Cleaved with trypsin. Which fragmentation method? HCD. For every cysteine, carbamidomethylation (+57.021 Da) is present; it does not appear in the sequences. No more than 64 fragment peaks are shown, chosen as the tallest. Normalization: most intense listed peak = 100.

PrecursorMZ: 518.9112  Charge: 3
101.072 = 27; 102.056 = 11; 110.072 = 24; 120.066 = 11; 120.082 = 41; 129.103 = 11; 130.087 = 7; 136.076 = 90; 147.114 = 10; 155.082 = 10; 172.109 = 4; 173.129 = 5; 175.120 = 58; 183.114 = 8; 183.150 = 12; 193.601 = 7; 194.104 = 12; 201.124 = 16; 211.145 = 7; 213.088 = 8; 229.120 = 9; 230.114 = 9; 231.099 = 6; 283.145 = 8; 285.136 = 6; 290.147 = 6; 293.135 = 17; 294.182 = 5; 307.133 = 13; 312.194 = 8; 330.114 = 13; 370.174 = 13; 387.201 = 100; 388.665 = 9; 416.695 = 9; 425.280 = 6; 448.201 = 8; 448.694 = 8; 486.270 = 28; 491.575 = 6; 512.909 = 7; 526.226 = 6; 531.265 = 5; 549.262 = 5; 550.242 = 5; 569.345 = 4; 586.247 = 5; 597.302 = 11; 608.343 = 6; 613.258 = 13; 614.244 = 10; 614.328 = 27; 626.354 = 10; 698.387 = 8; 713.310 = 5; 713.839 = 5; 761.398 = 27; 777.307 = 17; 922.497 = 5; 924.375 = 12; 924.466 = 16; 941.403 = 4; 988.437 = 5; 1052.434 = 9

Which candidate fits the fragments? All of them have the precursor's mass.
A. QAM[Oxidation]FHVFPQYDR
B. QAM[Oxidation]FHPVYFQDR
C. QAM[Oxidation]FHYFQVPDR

C: QAM[Oxidation]FHYFQVPDR.

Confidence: near certain
Fragment assignments: a1 (101.07), imm H (110.07), imm F (120.08), imm Y (136.08), a2 (172.11), y1 (175.12), y3++ (194.10), int PD (213.09), int FH (285.14), y2 (290.15), b5-H2O++ (307.13), b3-NH3 (330.11), y3-NH3 (370.17), y3 (387.20), b6-H2O++ (388.67), int FHY (448.20), y4 (486.27), prec-H2O+++ (512.91), b8-H2O++ (526.23), y8++ (531.27), y5-NH3 (597.30), b5-H2O (613.26), b5-NH3 (614.24), y5 (614.33), y11++ (713.84), y6 (761.40), b6-NH3 (777.31), b7-NH3 (924.38), y7 (924.47), b7 (941.40), b8-NH3 (1052.43)